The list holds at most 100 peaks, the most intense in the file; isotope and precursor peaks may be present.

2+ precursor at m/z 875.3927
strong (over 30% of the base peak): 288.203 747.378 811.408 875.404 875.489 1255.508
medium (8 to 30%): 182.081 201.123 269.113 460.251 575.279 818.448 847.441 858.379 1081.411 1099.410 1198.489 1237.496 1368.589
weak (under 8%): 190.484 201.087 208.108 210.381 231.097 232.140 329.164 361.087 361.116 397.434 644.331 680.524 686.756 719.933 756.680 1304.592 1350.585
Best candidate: EALDESDHSDVGILSY (0.90)
Formula: C74H112N18O31
Precursor error: -1.9 ppm
Species: Chlorobaculum tepidum
Observed mass: 1748.771 Da
Peak annotations: 182.081 y1; 201.087 b2; 269.113 y2; 1081.411 b10-H2O; 1099.410 b10; 1198.489 b11; 1237.496 b12-H2O; 1255.508 b12; 1350.585 b13-H2O; 1368.589 b13

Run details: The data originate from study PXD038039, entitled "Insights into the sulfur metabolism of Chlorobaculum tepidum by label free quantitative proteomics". The sample is from Chlorobaculum tepidum TLS. Recorded for this sample: material: whole cell lysate; time: 20 hours post incubation. The digesting enzyme was trypsin. The fragments were produced by HCD.